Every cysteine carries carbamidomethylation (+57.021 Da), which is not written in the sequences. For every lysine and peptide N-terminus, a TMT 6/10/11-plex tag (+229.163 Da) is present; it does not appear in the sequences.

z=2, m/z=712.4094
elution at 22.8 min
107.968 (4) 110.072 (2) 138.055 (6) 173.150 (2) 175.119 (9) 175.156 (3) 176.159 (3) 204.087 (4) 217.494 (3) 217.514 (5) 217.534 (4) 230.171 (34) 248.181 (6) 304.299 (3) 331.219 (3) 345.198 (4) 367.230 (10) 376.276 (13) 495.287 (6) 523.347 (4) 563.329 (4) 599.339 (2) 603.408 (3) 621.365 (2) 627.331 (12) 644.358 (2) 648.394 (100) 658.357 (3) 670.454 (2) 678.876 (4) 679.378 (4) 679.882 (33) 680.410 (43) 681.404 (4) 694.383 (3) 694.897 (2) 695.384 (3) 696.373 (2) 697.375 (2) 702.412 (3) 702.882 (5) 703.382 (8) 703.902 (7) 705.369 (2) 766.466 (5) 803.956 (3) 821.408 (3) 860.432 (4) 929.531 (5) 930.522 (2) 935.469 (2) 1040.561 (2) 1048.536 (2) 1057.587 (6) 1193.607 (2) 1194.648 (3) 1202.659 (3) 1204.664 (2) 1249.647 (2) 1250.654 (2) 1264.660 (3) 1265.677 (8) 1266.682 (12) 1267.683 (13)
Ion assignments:
376.276	y1 +K
603.408	y3 +NL
766.466	y4 +Y
929.531	y5 +Y
1057.587	y6 +Q
367.230	b1 +H
495.287	b2 +Q
658.357	b3 +Y
821.408	b4 +Y
935.469	b5 +N
1048.536	b6 +L
1040.561	y6-NH3
703.902	prec-NH3^2
110.072	imm H
230.171	whole tag
Sequence: HQYYNLK, probability 0.90
PTMs: only the fixed ones; Molecular formula: C61[13C]8H104N14[15N]2O16; Calculated mass: 1422.8025 Da; Share of listed intensity explained: 22%; Bond coverage: 6 of 6; Protein's organism: Rattus norvegicus; Neutral mass: 1422.804 Da; Order not fixed by the main ion series: none

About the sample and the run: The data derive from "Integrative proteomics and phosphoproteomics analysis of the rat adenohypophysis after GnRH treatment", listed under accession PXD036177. Source organism: Rattus norvegicus. The sample: material: adenohypophysis; multiplexed conditions: negative control and GnRH (gonadorelin) treated. The protease used was trypsin. MS2 spectra: HCD, acquired on Q Exactive HF.